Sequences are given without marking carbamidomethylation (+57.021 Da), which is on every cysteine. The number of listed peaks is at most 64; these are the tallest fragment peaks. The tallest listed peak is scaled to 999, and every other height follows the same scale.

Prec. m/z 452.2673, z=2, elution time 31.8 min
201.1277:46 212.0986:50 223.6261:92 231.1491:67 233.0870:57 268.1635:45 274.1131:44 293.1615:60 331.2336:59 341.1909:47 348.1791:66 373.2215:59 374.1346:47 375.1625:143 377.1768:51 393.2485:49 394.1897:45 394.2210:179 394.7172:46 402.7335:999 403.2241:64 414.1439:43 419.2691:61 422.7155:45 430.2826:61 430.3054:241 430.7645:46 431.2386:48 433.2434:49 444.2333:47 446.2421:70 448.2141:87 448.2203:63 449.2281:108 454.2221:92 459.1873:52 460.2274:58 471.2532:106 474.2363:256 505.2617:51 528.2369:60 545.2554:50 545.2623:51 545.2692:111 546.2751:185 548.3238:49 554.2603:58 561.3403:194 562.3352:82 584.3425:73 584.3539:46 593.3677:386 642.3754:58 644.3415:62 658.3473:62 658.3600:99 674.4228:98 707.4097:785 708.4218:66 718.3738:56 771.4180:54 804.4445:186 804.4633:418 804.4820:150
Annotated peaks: 293.1615 = b3-H2O; 331.2336 = y3; 394.2210 = y7-NH3^2; 402.7335 = y7^2; 430.3054 = y4; 446.2421 = a4; 448.2203 = int NYVA; 474.2363 = b4; 545.2692 = int PNYVA; 593.3677 = y5; 644.3415 = b6; 658.3600 = int PNYVAI; 707.4097 = y6; 804.4633 = y7
Proposed peptide: VPNYVAIK
P(correct): 99%
Mass error: -2.8 ppm
Cleavages seen: 6 of 7
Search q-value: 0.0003
Organism: Candidatus Lokiarchaeum
Residues whose order the peaks leave open: I7-K8

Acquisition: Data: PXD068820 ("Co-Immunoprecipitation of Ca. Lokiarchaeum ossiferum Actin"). The sample comes from Candidatus Lokiarchaeum ossiferum. Digested with trypsin. Measurements were performed with timsTOF HT as the instrument.